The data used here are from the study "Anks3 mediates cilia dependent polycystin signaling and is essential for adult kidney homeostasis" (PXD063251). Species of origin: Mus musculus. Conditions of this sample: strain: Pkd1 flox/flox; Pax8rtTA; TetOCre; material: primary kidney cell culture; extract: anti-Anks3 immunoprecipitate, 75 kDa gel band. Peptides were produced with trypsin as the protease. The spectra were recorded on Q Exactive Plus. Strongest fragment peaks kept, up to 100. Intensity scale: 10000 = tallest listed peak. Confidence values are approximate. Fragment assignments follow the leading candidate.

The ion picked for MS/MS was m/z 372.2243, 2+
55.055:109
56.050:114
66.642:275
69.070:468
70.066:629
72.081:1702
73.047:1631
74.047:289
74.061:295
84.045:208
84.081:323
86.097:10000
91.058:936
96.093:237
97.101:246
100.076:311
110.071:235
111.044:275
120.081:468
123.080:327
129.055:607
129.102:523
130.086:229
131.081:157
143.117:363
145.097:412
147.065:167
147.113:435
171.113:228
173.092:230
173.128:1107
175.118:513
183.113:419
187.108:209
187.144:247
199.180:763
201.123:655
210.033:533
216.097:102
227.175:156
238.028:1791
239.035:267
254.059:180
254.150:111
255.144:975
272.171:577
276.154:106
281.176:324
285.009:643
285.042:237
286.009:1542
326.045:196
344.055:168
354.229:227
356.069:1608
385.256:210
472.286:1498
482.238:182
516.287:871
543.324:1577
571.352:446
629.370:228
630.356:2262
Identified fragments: y1 at 175.118, y2 at 272.171, y3 at 385.256, y5 at 543.324, y6 at 630.356, b2 at 201.123, y2-17 at 255.144, b2-18 at 183.113, b3-18 at 254.150, a2 at 173.128, Imm-P at 70.066, Imm-L/I at 86.097
Top hit: ISASLPR (high, 99%)
Modifications: none; Monoisotopic mass: 742.4337 Da; Precursor error: +0.4 ppm; Protein's organism: Mus musculus; Neutral mass: 742.434 Da; Order not shown by the fragments: A3-S4